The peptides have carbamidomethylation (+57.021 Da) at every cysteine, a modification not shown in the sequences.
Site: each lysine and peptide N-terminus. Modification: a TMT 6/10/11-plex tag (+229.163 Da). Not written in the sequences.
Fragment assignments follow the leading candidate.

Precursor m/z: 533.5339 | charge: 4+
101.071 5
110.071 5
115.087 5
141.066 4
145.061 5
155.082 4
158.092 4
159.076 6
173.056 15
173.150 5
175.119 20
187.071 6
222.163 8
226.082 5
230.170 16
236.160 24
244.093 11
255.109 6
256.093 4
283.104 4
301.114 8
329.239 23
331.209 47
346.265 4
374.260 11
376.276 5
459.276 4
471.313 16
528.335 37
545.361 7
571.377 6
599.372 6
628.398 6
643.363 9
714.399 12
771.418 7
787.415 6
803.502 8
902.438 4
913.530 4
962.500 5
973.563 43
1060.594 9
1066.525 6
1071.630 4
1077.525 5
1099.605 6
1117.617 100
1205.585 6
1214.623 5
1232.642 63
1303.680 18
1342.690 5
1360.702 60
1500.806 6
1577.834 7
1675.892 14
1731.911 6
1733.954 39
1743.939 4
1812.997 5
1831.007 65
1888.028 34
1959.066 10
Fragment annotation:
101.071  immonium Q
158.092  y1-NH3
175.119  y1
230.170  whole tag
329.239  b1
471.313  b3
714.399  b5
Interpretation: VAAENQDKDGDQNLR
Confidence: 90%
Mods: only the fixed ones
Chemical formula: C82[13C]8H149N25[15N]2O32
Precursor mass error: -0.3 ppm
Bond coverage: 4 of 14
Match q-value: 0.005
Protein's organism: Homo sapiens
Precursor neutral mass: 2130.106 Da
Order not fixed by the main ion series: E4-N5, Q6-L14

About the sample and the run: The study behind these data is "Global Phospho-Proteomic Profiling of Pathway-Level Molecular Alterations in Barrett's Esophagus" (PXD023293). Sample species: Homo sapiens. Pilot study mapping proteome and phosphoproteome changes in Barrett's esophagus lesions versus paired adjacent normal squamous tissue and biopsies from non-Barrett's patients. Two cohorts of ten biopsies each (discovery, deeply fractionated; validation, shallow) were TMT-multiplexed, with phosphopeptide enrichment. Sample conditions: material: esophageal biopsy; multiplexed: Barrett's esophagus, paired adjacent normal and non-Barrett's control biopsies. Digestion protease: trypsin. The spectra were recorded on Q Exactive HF-X. Charge deconvolution was applied to those fragments whose charge was readable.